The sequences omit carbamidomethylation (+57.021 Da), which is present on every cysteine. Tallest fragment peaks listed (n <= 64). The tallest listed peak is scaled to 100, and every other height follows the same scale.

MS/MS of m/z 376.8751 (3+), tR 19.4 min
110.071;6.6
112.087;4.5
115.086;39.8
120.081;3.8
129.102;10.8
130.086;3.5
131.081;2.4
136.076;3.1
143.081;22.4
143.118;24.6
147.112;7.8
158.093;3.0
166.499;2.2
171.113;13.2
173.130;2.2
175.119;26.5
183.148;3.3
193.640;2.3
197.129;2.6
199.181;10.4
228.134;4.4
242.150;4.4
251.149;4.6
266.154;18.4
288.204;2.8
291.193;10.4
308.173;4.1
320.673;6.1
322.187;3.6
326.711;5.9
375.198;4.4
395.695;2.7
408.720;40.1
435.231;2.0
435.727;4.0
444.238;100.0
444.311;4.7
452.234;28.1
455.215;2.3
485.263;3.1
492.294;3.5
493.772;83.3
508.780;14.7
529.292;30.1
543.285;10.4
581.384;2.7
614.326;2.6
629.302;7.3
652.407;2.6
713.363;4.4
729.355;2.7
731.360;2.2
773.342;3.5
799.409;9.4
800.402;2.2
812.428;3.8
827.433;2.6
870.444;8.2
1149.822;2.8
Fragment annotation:
y1 175.119
y3 375.198
y4(2+) 266.154
y7(2+) 408.720
y8(2+) 444.238
y9(2+) 493.772
y10(2+) 529.292
b2 143.081
b3 242.150
y1-NH3 158.093
y5-NH3 629.302
y7-NH3 799.409
y8-NH3 870.444
y8-H2O(2+) 435.231
y8-NH3(2+) 435.727
y9-NH3(2+) 485.263
a2 115.086
int(AV-CO) 143.118
int(AV) 171.113
int(VAG) 228.134
immonium R-NH3 112.087
Suggested sequence: AAVAGLDRAER
Match probability: 99%
Calculated monoisotopic mass: 1127.6047 Da | Protein match: Trifunctional purine biosynthetic protein adenosine-3 (Gart, Q64737) | Position in protein: 845-855 | Observed mass: 1127.603 Da

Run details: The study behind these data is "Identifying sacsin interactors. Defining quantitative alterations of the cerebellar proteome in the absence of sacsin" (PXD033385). The study's record names Homo sapiens and Mus musculus. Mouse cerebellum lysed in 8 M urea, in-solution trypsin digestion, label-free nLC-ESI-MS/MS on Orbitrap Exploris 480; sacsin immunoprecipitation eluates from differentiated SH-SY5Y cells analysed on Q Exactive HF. Sample details: strain: C57BL/6; material: cerebellum; genotype: wild type; extract: whole tissue lysate (8 M urea); method: Orbitrap Exploris 480. Digestion of the proteins employed trypsin. Ions fragmented via HCD.